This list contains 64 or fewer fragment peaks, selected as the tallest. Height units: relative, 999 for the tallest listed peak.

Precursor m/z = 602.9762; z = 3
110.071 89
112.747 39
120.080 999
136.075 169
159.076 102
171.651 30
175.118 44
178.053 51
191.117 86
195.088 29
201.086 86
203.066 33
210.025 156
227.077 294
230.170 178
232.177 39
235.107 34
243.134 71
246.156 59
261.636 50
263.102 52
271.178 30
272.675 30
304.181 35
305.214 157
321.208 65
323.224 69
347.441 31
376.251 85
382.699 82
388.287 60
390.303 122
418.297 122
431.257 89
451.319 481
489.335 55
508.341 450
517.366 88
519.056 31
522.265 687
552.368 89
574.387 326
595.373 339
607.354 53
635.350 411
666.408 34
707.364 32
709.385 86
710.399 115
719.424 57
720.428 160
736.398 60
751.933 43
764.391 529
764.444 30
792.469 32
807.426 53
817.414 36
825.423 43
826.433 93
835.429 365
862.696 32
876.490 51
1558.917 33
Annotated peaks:
* 120.08 = immonium F
* 522.27 = b2
* 764.39 = b4
* 451.32 = y1
* 508.34 = y2
* 635.35 = b3
* 835.43 = b5
* 595.37 = y3
* 305.21 = tag ion
* 710.40 = y4
* 201.09 = int. EA
* 243.13 = int. IE
* 736.40 = a4
* 607.35 = a3
* 263.10 = int. FD
* 825.42 = y5
* 817.41 = b5-H2O
* 235.11 = int. FD-CO
* 203.07 = int. DS
Plausible peptides:
1. [+304.2071]-GC[+57.0215]IEAFDDSGK[+304.2071] (very high, 99%)
Elemental formula: C65[13C]14H125N15[15N]4O26S | Calculated mass: 1805.9115 Da | Mass error: -2.6 ppm | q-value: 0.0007 | Protein: RAS guanyl-releasing protein 2 (Rasgrp2, P0C643) | Protein positions: 19-29

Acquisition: Organism(s): Rattus norvegicus. The sample: material: primary neurons. Protease: trypsin. These spectra were measured on Orbitrap Exploris 480. Charge deconvolution was applied to those fragments whose charge was readable.